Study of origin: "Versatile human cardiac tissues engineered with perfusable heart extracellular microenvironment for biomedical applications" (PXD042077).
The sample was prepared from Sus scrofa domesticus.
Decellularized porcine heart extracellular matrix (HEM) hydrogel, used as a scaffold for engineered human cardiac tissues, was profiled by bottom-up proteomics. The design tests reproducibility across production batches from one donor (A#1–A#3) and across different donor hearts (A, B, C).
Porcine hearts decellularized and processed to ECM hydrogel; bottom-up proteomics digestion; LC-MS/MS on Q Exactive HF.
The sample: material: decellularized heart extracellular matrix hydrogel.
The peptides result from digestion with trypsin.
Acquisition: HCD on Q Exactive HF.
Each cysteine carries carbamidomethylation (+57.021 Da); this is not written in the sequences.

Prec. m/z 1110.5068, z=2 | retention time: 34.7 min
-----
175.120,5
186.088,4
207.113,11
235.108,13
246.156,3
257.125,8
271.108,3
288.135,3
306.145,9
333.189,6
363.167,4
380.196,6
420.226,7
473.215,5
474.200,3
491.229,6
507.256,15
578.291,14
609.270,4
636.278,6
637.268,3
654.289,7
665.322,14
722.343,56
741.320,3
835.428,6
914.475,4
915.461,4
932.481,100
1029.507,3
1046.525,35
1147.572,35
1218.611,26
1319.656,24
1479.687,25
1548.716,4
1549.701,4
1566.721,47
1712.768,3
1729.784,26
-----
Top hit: SFAGQYSCTATNPIGSASSSAR (confident, 99%)
PTMs: only the fixed ones; Matched intensity: 96%; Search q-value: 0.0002; Observed mass: 2218.999 Da
Fragment assignments:
-----
175.120,5 [y1]
186.088,4 [internal GQ]
207.113,11 [a2]
235.108,13 [b2]
246.156,3 [y2]
257.125,8 [internal AGQ]
271.108,3 [unknown]
288.135,3 [b3-H2O]
306.145,9 [b3]
333.189,6 [y3]
363.167,4 [b4]
380.196,6 [unknown]
420.226,7 [unknown]
473.215,5 [b5-H2O]
474.200,3 [b5-NH3]
491.229,6 [b5]
507.256,15 [y5]
578.291,14 [y6]
609.270,4 [unknown]
636.278,6 [b6-H2O]
637.268,3 [b6-NH3]
654.289,7 [b6]
665.322,14 [y7]
722.343,56 [y8]
741.320,3 [b7]
835.428,6 [y9]
914.475,4 [y10-H2O]
915.461,4 [y10-NH3]
932.481,100 [y10]
1029.507,3 [y11-NH3]
1046.525,35 [y11]
1147.572,35 [y12]
1218.611,26 [y13]
1319.656,24 [y14]
1479.687,25 [y15]
1548.716,4 [y16-H2O]
1549.701,4 [y16-NH3]
1566.721,47 [y16]
1712.768,3 [y17-NH3]
1729.784,26 [y17]
-----